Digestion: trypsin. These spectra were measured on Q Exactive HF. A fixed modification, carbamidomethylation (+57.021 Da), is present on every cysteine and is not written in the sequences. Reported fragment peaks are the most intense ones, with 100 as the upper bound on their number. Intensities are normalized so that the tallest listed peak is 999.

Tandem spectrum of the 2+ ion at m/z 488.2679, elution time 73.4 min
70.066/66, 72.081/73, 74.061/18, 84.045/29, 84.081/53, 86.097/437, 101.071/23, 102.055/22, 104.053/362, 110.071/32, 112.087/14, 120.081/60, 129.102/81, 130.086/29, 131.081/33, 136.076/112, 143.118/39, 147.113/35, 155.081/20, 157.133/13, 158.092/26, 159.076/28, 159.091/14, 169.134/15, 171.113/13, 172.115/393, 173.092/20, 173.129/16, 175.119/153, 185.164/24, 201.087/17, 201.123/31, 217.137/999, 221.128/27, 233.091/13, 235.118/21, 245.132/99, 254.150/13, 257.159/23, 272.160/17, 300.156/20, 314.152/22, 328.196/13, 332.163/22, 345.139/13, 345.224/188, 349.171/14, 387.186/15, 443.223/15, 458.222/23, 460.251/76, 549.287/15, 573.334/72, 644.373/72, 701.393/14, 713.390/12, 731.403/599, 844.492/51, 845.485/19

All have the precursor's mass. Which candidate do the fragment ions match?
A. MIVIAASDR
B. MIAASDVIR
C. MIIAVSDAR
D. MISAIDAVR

Best fit: D

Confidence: very strong
Interpreted peaks: 72.08 [imm. V], 86.10 [imm. L/I], 104.05 [imm. M], 112.09 [imm. R-NH3], 131.08 [int SA-CO], 143.12 [int AV-CO], 158.09 [y1-NH3], 159.08 [int SA], 171.11 [int AV], 173.13 [int IS-CO], 175.12 [y1], 201.12 [int IS], 217.14 [a2], 245.13 [b2], 254.15 [int ISA-H2O], 257.16 [y2-NH3], 272.16 [int ISA], 300.16 [int AID], 314.15 [b3-H2O], 328.20 [y3-NH3], 332.16 [b3], 345.22 [y3], 387.19 [int SAID], 443.22 [y4-NH3], 460.25 [y4], 573.33 [y5], 644.37 [y6], 713.39 [y7-H2O], 731.40 [y7], 844.49 [y8]